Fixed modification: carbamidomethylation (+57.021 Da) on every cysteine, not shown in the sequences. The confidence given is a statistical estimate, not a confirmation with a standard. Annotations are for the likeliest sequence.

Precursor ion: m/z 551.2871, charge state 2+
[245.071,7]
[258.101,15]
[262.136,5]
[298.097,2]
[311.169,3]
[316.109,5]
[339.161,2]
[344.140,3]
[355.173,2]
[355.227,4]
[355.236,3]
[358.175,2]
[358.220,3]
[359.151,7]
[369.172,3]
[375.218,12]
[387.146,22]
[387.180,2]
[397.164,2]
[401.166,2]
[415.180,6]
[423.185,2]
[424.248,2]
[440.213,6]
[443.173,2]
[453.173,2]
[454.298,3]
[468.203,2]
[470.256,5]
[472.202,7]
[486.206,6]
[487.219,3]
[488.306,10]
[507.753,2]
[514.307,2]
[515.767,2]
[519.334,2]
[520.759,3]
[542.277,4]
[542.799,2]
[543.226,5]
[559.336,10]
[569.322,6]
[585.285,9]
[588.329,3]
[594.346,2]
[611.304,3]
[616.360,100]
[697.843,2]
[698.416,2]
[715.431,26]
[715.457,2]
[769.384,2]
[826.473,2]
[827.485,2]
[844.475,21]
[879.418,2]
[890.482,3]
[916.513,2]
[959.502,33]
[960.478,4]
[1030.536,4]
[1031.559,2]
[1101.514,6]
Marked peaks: y_2 (262.14); internal ADE (316.11); internal DEV (344.14); y_7(2+) (358.22); a_4 (359.15); y_3 (375.22); b_4 (387.15); internal DEVG (401.17); internal ADEV (415.18); b_5-H2O (468.20); y_4 (488.31); y_10(2+) (515.77); prec-H2O(2+) (542.28); b_6 (543.23); y_5 (559.34); y_6 (616.36); y_7-NH3 (698.42); y_7 (715.43); y_8-H2O (826.47); y_8 (844.48); y_9 (959.50); y_10 (1030.54)
Likeliest peptide: AADEVGALIDK
Certainty: confident
Modified residues: none
Formula: C47H80N12O18
Precursor error: -10.6 ppm
Explained intensity: 67%
Bonds covered: 9 of 10
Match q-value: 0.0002
Neutral mass: 1100.560 Da
Stretches of unproven order: D10-K11

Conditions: Protease: trypsin.